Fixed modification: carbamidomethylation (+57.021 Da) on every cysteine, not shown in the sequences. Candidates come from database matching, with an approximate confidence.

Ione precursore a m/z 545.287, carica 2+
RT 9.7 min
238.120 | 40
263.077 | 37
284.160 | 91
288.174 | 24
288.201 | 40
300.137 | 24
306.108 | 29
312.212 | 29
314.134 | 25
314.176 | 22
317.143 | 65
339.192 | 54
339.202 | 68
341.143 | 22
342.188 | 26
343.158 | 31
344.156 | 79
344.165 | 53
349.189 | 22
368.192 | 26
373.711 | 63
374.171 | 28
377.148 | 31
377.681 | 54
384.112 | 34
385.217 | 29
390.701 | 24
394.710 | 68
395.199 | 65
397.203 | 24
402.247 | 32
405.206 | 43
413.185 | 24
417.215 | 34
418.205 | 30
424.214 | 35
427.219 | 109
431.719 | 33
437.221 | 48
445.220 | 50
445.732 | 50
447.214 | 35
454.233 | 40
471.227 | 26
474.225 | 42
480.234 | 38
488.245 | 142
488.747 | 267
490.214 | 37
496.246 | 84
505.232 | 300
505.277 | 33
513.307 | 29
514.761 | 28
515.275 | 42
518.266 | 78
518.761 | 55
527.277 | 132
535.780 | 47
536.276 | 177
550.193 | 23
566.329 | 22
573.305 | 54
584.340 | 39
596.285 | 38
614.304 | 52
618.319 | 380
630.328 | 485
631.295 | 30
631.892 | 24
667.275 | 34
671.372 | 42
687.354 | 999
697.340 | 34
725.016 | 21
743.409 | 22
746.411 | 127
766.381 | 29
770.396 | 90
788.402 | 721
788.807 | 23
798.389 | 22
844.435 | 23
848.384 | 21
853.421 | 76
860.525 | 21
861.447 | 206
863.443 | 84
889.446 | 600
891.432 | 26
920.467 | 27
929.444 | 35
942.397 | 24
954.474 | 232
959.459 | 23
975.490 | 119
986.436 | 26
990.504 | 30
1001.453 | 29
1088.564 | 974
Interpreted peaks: 284.160 is b3-H2O | 288.201 is y2 | 317.143 is internal TTGG | 385.217 is y3-NH3 | 394.710 is y8 2+ | 402.247 is y3 | 445.220 is y9 2+ | 536.276 is precursor-H2O 2+ | 573.305 is y5 | 630.328 is y6 | 687.354 is y7 | 770.396 is y8-H2O | 788.402 is y8 | 889.446 is y9 | 990.504 is y10
What it could be:
* VTTTGGGNNLR - 99%
PTMs: none | Calculated mass: 1088.5574 Da | Share of listed intensity explained: 38% | Bonds covered: 8 of 10 | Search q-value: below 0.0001 | Species: Flavobacterium johnsoniae | Measured neutral mass: 1088.559 Da
Likely co-fragmented peptide: INDKLSQDR [z=2] - 343.158 is b3 | 418.205 is y3 | 584.340 is b5 | 618.319 is y5 | 671.372 is b6 | 746.411 is y6 | 861.447 is y7 | 975.490 is y8

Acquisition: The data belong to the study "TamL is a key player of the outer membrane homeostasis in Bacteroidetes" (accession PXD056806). The material is from Flavobacterium johnsoniae. Recorded for this sample: medium: CYE medium. The digesting enzyme was trypsin. The mass spectrometer was timsTOF Pro.